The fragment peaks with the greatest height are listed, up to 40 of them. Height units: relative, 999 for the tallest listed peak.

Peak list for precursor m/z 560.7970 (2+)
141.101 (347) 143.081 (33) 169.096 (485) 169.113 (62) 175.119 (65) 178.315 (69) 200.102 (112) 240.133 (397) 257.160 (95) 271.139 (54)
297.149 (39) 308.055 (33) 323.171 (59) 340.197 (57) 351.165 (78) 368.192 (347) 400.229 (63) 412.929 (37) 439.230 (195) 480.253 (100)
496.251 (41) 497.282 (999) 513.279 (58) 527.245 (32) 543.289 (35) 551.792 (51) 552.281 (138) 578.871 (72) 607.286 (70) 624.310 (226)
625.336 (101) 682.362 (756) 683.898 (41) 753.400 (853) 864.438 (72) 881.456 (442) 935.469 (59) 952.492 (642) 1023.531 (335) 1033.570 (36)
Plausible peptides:
  PAAQAGQPPQR (prob. 99%)
Modifications: none; Precursor error: +0.8 ppm; Bond coverage: 9 of 10; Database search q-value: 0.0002
Identified fragments:
| m/z | ion |
|---|---|
| 141.101 | a2 |
| 143.081 | internal AA |
| 169.096 | b2 |
| 175.119 | y1 |
| 200.102 | internal AQ |
| 240.133 | b3 |
| 271.139 | internal AAQ |
| 323.171 | internal QPP |
| 340.197 | a4 |
| 351.165 | b4-NH3 |
| 368.192 | b4 |
| 400.229 | y3 |
| 439.230 | b5 |
| 480.253 | y4-NH3 |
| 496.251 | b6 |
| 497.282 | y4 |
| 551.792 | precursor-H2O^2 |
| 552.281 | precursor-NH3^2 |
| 607.286 | b7-NH3 |
| 624.310 | b7 |
| 625.336 | y5 |
| 682.362 | y6 |
| 753.400 | y7 |
| 864.438 | y8-NH3 |
| 881.456 | y8 |
| 935.469 | y9-NH3 |
| 952.492 | y9 |
| 1023.531 | y10 |

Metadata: The study's record names Yarrowia lipolytica and Rhodotorula toruloides. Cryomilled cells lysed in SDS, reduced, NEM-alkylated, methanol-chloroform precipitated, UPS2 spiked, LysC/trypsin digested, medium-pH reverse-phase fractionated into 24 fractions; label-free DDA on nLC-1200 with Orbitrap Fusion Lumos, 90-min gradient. The sample: strain: IFO0880; material: cells; method: label-free data-dependent acquisition, Orbitrap Fusion Lumos. Digestion: trypsin. The fragmentation method was HCD.